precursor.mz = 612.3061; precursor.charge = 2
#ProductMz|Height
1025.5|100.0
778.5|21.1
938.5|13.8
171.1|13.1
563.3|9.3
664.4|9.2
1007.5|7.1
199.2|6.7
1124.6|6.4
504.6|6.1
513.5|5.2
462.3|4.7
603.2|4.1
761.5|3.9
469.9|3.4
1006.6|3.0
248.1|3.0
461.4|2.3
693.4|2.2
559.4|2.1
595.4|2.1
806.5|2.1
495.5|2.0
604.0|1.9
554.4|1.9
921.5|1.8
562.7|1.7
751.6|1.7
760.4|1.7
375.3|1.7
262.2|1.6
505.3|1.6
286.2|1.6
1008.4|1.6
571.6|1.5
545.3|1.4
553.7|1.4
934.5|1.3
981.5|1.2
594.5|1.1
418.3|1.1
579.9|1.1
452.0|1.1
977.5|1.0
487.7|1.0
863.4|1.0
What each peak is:
171.1,a2
199.2,b2
262.2,y2
462.3,y4
469.9,y8^2+
513.5,y9^2+
563.3,y5
603.2,precursor-18^2+
664.4,y6
761.5,y7-17
778.5,y7
938.5,y8
1007.5,y9-18
1025.5,y9
1124.6,y10
Call: VVSC(cam)NTTSLSR
Confidence in the match: secure
Also possible: none
Modified residues: carbamidomethylation on C4
Molecular formula: C48H86N16O19S
Calculated monoisotopic mass: 1222.5976 Da
Precursor error: +0.0 ppm
Explained intensity: 79%
Bond coverage: 8 of 10
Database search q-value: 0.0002

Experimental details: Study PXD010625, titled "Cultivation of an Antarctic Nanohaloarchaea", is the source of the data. The sample: run type: fraction series; organism: Candidatus Nanohaloarchaeum antarcticus with Halorubrum lacusprofundi (enrichment co-culture); material: cells (whole cell protein extract); extract: SDS-PAGE gel slice, in-gel trypsin digest; fraction: gel slice below 52 kDa. The digest was prepared with trypsin. For these measurements the instrument was Orbitrap Fusion Lumos. Fragments were measured at unit resolution, so match them within 0.5 m/z.